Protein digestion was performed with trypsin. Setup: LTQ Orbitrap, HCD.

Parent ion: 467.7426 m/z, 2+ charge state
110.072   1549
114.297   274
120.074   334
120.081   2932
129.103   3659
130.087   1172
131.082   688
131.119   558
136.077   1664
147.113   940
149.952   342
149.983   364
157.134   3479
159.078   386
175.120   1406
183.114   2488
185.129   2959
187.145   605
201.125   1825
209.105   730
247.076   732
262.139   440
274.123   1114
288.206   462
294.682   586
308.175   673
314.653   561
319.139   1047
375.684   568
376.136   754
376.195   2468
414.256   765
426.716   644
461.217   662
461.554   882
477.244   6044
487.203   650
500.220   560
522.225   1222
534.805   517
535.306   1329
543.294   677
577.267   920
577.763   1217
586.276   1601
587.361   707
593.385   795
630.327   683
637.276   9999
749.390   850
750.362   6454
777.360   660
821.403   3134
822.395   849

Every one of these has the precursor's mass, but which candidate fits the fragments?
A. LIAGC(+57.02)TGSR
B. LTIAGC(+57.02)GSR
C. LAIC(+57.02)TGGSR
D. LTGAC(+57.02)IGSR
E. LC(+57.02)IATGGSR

The answer is C.

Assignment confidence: secure
Peaks accounted for: 131.082 = internal TG-CO; 157.134 = a2; 159.078 = internal TG; 175.120 = y1; 185.129 = b2; 274.123 = internal IC(+57.02); 319.139 = y6 2+; 375.684 = y7 2+; 376.195 = y4; 477.244 = y5; 637.276 = y6; 750.362 = y7; 821.403 = y8